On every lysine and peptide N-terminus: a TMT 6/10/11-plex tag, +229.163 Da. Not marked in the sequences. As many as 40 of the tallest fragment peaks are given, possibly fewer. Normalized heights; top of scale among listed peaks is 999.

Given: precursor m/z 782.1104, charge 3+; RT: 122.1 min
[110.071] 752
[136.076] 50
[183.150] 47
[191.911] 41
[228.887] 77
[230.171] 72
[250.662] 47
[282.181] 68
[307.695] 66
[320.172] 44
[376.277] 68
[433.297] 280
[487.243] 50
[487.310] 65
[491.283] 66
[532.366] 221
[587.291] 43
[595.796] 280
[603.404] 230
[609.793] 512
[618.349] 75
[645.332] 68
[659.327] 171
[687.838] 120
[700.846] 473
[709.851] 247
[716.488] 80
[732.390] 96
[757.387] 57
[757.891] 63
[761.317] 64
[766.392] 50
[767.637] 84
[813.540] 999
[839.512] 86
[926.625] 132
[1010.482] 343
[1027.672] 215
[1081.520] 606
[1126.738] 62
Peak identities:
376.277 → y1+
433.297 → y2+
532.366 → y3+
603.404 → y4+
716.488 → y5+
813.540 → y6+
926.625 → y7+
1027.672 → y8+
1126.738 → y9+
487.310 → b3+
618.349 → b4+
732.390 → b5+
1010.482 → b7+
1081.520 → b8+
609.793 → b9++
659.327 → b10++
709.851 → b11++
766.392 → b12++
700.846 → b11-H2O++
757.387 → b12-H2O++
282.181 → int(PIA)
110.071 → immonium H
136.076 → immonium Y
230.171 → cleaved tag
757.891 → b12-H2O++ 13C
Proposed peptide: GTVMNYDAHVTLPIAVGK (firm)
Calculated mass: 2343.3026 Da; Precursor mass error: +2.9 ppm; Backbone bonds with an ion: 14 of 17; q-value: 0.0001; Observed mass: 2343.309 Da

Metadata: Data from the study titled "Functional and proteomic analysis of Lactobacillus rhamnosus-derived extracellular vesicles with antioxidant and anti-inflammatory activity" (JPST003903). The origin of the sample is Lacticaseibacillus rhamnosus. Enzymatic digestion was performed using trypsin. How were the ions fragmented? By HCD.